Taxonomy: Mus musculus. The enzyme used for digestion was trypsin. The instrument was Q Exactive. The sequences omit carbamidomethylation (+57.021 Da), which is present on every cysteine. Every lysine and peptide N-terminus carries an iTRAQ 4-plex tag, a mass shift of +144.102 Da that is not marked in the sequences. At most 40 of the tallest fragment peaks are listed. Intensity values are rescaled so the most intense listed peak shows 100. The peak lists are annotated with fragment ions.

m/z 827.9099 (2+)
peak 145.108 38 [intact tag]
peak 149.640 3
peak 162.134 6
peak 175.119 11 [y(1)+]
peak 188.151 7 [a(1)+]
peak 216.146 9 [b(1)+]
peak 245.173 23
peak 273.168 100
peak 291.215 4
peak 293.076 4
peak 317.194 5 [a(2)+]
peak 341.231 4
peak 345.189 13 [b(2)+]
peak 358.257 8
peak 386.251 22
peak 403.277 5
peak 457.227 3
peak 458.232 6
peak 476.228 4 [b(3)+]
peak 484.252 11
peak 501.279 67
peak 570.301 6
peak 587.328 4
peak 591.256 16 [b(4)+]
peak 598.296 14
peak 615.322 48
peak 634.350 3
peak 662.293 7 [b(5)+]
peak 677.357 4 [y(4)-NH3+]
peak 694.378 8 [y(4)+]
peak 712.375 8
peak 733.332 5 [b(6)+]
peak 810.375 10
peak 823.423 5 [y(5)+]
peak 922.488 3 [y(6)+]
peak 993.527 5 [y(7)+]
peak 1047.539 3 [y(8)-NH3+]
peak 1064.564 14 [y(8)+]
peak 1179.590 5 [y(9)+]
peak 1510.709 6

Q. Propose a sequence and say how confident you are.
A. {"AEMDAAVESCKR": "near certain"}

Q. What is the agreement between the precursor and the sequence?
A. The mass error is -0.3 ppm, as the calculated m/z is 827.9102.

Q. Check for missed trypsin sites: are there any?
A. Cleavage did not occur after K11; the total is 1.

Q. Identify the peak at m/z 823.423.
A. m/z 823.423, ion y(5)+, the last 5 residues (ESCKR), charge 1+.

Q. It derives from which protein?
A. Methylmalonate-semialdehyde/malonate-semialdehyde dehydrogenase [acylating], mitochondrial (Aldh6a1, Q9EQ20), residues 77 to 88.